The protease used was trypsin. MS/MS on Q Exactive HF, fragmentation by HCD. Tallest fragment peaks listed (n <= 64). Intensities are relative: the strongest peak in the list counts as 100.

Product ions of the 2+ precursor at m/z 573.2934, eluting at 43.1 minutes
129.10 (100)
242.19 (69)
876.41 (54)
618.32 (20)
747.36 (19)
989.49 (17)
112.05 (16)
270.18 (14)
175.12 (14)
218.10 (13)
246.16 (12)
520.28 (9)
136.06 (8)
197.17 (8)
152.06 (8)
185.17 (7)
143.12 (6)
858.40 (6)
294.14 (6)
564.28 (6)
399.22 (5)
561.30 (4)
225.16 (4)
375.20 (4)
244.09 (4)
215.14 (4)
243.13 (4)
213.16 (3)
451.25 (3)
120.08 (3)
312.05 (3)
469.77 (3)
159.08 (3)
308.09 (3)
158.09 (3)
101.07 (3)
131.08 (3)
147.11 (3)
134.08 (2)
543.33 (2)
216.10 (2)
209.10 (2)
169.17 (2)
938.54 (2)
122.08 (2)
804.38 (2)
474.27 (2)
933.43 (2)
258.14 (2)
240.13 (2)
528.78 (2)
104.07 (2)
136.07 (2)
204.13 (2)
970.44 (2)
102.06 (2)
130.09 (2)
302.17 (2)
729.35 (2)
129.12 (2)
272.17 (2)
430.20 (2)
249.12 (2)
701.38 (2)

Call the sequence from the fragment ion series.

Precursor neutral mass is 1144.572 Da (m/z 573.2934, charge state 2+).

y ions read from the C-terminal end; the starting point is water plus a proton (19.018):
y1 175.12: +156.10 = R
y2 246.16: +71.04 = A
y3 375.20: +129.04 = E
y4 474.27: +99.07 = V
y5 561.30: +87.03 = S
y6 618.32: +57.02 = G
y7 747.36: +129.04 = E
y8 876.41: +129.05 = E
y9 989.49: +113.08 = L/I
The whole peptide (MH+) lies 156.09 above the last y ion, matching V with the terminal +57.02

b ions read from the N-terminal end; the starting point is a proton (1.007):
b2 270.18: +269.17 = tentatively L/I + R, order unknown
b3 399.22: +129.04 = E

(cam)-VLEEGSVEAR is the matched peptide, and its calculated mass is 1144.572 Da. The ladders do not distinguish L from I.

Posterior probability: 85%
Annotated peaks: a1 = 129.10; a2 = 242.19; y8 = 876.41; y6 = 618.32; y7 = 747.36; y9 = 989.49; b2 = 270.18; y1 = 175.12; y2 = 246.16; y8-H2O = 858.40; b3 = 399.22; y5 = 561.30; y3 = 375.20; internal LE-CO = 215.14; internal LE = 243.13; y1-NH3 = 158.09; y4 = 474.27; immonium E = 102.06; y7-H2O = 729.35